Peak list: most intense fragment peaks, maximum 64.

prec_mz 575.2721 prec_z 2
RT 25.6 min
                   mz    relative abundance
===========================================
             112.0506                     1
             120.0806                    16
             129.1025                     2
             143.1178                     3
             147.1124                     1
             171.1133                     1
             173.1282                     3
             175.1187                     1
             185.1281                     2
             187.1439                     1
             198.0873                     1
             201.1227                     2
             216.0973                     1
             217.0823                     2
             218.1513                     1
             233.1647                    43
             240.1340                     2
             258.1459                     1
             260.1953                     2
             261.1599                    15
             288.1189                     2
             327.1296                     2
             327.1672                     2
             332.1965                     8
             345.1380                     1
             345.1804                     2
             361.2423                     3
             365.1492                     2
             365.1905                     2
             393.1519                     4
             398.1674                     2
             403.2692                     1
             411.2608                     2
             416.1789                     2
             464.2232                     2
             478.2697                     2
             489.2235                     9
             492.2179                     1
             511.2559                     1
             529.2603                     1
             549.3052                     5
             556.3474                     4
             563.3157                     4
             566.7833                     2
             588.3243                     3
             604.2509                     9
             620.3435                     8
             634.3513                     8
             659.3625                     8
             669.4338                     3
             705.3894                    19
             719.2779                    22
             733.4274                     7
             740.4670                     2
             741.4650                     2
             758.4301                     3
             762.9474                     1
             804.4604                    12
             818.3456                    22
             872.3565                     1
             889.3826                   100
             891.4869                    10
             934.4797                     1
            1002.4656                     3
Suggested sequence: FIAVDDC[+57.0215]GPR
Reliability: 0.99
Mods: carbamidomethylation on C7
Elemental formula: C49H76N14O16S
Calculated mass: 1148.5284 Da
Precursor mass error: +1.0 ppm
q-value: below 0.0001
Protein: Carbon monoxide dehydrogenase large chain (cutL2, A0A0D8FV27)
Species: Ferrimicrobium acidiphilum
Ion assignments:
120.0806 → imm. F
143.1178 → internal AV-CO
171.1133 → internal AV
175.1187 → y1
185.1281 → internal IA
233.1647 → a2
261.1599 → b2
332.1965 → b3
489.2235 → y4
604.2509 → y5
719.2779 → y6
818.3456 → y7
872.3565 → y8-NH3
889.3826 → y8
1002.4656 → y9
Probable second peptide in the scan: AGSEALAAIM[+15.9949]AK/2 at m/z 574.80, with y1 147.1124, b3 216.0973, y2 218.1513, b4 345.1380, b5 416.1789, y4 478.2697, b6 529.2603, y5 549.3052, y6 620.3435, y7 733.4274, y8 804.4604

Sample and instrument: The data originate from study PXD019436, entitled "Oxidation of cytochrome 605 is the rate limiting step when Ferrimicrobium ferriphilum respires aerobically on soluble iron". This sample is of Ferrimicrobium acidiphilum DSM 19497 origin. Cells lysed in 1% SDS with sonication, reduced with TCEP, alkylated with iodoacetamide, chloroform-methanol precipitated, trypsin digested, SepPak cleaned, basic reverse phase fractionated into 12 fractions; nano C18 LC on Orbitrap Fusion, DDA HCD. The sample: strain: DSM 19497; material: cells. The peptides come from proteins digested with trypsin. Instrument used: Orbitrap Fusion. Fragmentation used: HCD.